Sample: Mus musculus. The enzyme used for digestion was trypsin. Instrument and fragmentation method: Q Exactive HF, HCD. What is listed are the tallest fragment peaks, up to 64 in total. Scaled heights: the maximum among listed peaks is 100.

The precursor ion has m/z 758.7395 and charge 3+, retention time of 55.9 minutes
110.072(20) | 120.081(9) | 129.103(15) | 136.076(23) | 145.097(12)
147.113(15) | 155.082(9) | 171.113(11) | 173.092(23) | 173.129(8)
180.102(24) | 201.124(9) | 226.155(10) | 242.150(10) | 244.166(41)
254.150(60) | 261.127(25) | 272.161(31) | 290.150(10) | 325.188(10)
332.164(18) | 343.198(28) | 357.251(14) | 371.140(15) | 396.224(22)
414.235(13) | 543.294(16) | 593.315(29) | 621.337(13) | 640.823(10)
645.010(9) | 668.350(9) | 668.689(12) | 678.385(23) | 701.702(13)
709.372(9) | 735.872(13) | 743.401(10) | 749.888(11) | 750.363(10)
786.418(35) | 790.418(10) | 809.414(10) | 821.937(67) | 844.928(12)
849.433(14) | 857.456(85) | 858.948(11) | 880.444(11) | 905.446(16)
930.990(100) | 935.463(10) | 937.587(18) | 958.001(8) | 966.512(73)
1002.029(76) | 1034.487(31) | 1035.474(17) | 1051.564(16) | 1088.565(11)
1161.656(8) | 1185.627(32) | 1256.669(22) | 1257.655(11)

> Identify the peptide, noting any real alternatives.
ATVAAFAASEGHSHPRVVELPK - 99%

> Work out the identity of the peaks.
{"Imm-H": 110.072, "Imm-F": 120.081, "y1-H2O": 129.103, "a2": 145.097, "y1": 147.113, "b2-H2O": 155.082, "VA internal": 171.113, "b2": 173.092, "TV-CO internal": 173.129, "TV internal": 201.124, "y2-H2O": 226.155, "VAA internal": 242.150, "y2": 244.166, "b3-H2O": 254.150, "b3": 272.161, "AAF internal": 290.150, "b4-H2O": 325.188, "b4": 343.198, "y3": 357.251, "b5-H2O": 396.224, "b5": 414.235, "b6-H2O": 543.294, "y19+++": 668.350, "y19+++ isotope": 668.689, "y12++": 678.385, "y14++": 786.418, "b9": 790.418, "y15++": 821.937, "y16++": 857.456, "y17++": 930.990, "y8": 937.587, "y18-NH3++": 958.001, "y18++": 966.512, "y19++": 1002.029, "y20++": 1051.564}